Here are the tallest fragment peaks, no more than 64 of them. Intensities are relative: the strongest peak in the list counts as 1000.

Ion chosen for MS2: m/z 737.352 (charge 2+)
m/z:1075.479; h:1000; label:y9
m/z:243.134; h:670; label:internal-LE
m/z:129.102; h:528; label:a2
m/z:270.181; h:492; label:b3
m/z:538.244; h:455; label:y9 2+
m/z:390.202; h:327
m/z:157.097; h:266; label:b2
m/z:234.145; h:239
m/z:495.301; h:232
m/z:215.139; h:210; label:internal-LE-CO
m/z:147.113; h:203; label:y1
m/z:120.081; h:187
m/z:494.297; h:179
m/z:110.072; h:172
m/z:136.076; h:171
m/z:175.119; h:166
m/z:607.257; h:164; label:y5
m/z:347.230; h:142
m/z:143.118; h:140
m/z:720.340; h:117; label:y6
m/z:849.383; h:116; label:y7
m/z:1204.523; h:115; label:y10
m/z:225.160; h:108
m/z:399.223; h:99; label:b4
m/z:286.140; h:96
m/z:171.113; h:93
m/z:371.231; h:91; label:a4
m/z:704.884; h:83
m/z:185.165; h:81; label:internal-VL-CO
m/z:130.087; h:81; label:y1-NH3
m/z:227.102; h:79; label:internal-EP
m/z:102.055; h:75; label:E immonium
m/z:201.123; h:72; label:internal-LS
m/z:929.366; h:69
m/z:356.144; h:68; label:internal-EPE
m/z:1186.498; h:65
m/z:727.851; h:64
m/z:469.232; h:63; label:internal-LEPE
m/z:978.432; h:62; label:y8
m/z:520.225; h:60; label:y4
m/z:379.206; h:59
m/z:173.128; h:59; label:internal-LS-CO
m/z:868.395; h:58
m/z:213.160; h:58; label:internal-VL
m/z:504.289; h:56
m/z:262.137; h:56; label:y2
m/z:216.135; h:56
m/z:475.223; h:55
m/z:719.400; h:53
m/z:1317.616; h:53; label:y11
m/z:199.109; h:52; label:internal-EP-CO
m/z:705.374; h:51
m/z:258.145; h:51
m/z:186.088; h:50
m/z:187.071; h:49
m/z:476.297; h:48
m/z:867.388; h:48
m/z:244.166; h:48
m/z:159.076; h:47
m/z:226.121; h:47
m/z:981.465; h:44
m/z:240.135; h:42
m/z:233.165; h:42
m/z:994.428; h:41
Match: GVLEPEELSEEDK
Match probability: 0.99
PTMs: none
Theoretical neutral mass: 1472.6882 Da
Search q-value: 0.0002
Protein's organism: Ectocarpus siliculosus
Precursor neutral mass: 1472.689 Da

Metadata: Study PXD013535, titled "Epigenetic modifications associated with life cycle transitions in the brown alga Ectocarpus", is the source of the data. Sample source (organism): Ectocarpus siliculosus. Experimental condition: strain: Ec32; material: histones from isolated nuclei; extract: acid-extracted histones, SDS-PAGE gel band, protease digest. The proteins had been digested by trypsin. MS/MS on Q Exactive HF-X, fragmentation by HCD.